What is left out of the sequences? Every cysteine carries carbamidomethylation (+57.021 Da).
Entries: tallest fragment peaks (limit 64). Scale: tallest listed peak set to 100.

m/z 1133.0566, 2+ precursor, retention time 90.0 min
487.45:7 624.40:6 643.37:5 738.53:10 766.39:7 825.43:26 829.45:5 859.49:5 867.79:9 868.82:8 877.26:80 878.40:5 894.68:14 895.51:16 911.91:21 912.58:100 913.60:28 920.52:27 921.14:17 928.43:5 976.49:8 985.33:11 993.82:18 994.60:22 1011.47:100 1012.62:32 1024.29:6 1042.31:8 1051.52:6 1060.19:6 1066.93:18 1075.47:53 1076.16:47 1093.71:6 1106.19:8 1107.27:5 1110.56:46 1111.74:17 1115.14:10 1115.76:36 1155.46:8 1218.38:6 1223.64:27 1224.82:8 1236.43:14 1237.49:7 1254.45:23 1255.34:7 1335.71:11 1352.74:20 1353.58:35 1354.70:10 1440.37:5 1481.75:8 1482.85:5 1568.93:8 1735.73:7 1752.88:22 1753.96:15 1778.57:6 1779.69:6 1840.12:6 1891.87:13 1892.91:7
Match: DYFSPSSEELVVSSNHLLNK
Probability correct: 0.99
Modified residues: none
Elemental formula: C100H153N25O35
Calculated mass: 2264.0961 Da
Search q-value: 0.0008
Taxon: Saccharomyces cerevisiae
Measured neutral mass: 2264.099 Da
Residues whose order the peaks leave open: Y2-F3, P5-S6, L18-K20
Ions assigned: y4 at 487.45, y5 +H at 624.40, y6 +N at 738.53, y7 +S at 825.43, y8 +S at 912.58, y9 +V at 1011.47, y10 +V at 1110.56, y11 +L at 1223.64, y12 +E at 1352.74, y13 +E at 1481.75, y14 +S at 1568.93, y16 +PS at 1752.88, y16²⁺ at 877.26, y17²⁺ +S at 920.52, y19²⁺ +YF at 1075.47, b9 at 1042.31, b10 +L at 1155.46, b11 +V at 1254.45, b12 +V at 1353.58, b17 at 1891.87, y8-NH3 at 895.51, y10-NH3 at 1093.71, y12-NH3 at 1335.71, b7-H2O at 766.39, b9-H2O at 1024.29, b11-H2O at 1236.43, y8 iso1 at 913.60, y9 iso1 at 1012.62, y10 iso1 at 1111.74, y11 iso1 at 1224.82, b11-H2O iso1 at 1237.49, b11 iso1 at 1255.34, b12 iso1 at 1354.70, y13 iso1 at 1482.85, y16 iso1 at 1753.96, b17 iso1 at 1892.91

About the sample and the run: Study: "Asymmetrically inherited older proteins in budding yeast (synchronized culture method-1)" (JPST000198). organism=Saccharomyces cerevisiae. Experimental condition: material: daughter cells; treatment: alpha-factor synchronization; time: one cell cycle after G1 release; fraction: fraction 5. Protease used: trypsin. Acquisition was done on LTQ Orbitrap. Fragment masses are of low resolution, good to about 0.5 m/z.